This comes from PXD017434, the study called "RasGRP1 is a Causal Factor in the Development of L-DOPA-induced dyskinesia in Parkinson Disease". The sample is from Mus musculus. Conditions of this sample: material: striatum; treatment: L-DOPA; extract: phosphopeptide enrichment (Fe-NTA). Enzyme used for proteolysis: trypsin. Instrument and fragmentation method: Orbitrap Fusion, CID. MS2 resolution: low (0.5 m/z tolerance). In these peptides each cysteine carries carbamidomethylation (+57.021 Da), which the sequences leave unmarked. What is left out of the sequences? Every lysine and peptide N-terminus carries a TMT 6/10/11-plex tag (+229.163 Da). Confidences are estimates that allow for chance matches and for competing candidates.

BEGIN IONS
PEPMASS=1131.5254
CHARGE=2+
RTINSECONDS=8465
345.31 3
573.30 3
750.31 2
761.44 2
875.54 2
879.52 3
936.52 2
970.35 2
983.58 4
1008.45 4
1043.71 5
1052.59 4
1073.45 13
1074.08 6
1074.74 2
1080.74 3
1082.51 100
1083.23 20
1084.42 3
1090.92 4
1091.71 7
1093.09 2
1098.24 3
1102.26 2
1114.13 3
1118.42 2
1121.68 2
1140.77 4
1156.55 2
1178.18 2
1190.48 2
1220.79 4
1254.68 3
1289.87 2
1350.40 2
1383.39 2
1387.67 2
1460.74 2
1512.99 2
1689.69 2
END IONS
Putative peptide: DVEMGNS(+79.97)VIEENEMK (99%)
Modifications: phosphorylation on S7
Mass error: +0.0 ppm
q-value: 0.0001
Protein: Excitatory amino acid transporter 1 (Slc1a3, P56564)
Residues: 506-520
Taxon: Mus musculus
Observed mass: 2261.036 Da
Peak annotations: y4 750.31, y5 879.52, y6 1008.45, y7 1121.68, y8 1220.79, b1 345.31, b3 573.30, b5 761.44, b6 875.54, b9 1254.68, y9-H3PO4 1289.87, y11-H3PO4 1460.74, b8-H3PO4 1043.71, b9-H3PO4 1156.55, precursor-H3PO4^2+ 1082.51